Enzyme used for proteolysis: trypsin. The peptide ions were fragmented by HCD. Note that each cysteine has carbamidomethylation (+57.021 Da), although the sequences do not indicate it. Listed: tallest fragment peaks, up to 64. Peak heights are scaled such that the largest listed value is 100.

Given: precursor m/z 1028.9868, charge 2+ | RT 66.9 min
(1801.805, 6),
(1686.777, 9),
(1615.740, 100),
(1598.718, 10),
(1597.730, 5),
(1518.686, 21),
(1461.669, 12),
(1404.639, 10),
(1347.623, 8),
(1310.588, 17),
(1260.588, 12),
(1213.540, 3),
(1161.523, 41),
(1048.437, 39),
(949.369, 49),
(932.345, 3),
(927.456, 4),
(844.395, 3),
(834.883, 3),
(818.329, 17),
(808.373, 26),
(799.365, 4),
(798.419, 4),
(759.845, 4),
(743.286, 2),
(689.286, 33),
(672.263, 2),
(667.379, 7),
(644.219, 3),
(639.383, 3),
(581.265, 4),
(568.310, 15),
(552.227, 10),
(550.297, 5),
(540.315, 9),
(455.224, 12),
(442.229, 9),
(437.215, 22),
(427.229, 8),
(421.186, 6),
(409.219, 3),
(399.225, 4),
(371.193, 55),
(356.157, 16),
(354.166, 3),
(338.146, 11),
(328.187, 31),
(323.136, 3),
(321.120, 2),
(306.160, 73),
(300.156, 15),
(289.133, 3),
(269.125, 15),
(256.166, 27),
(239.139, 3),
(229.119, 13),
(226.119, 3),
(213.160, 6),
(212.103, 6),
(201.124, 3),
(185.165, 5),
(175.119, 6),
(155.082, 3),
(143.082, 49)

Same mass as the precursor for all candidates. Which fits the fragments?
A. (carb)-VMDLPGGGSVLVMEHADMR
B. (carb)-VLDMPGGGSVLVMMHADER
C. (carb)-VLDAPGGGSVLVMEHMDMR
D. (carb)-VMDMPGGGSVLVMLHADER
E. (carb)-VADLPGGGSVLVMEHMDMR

(carb)-VLDAPGGGSVLVMEHMDMR, choice C. For the b and y ions, the match counts are 4 for A, 6 for B, 24 for C, 2 for D and 20 for E.

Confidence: very strong
Marked peaks: 175.119 y1, 306.160 y2, 421.186 y3, 552.227 y4, 689.286 y5, 818.329 y6, 949.369 y7, 1048.437 y8, 1161.523 y9, 581.265 y9++, 1260.588 y10, 1347.623 y11, 1404.639 y12, 1461.669 y13, 1518.686 y14, 759.845 y14++, 1615.740 y15, 808.373 y15++, 1686.777 y16, 1801.805 y17, 143.082 b1, 256.166 b2, 371.193 b3, 442.229 b4, 289.133 y2-NH3, 672.263 y5-NH3, 932.345 y7-NH3, 1597.730 y15-H2O, 1598.718 y15-NH3, 799.365 y15-H2O++, 834.883 y16-H2O++, 155.082 internal-PG, 185.165 internal-VL-CO, 201.124 internal-LD-CO, 212.103 internal-PGG, 213.160 internal-VL, 226.119 internal-APG, 229.119 internal-LD, 269.125 internal-PGGG, 300.156 internal-LDA, 356.157 internal-PGGGS, 455.224 internal-PGGGSV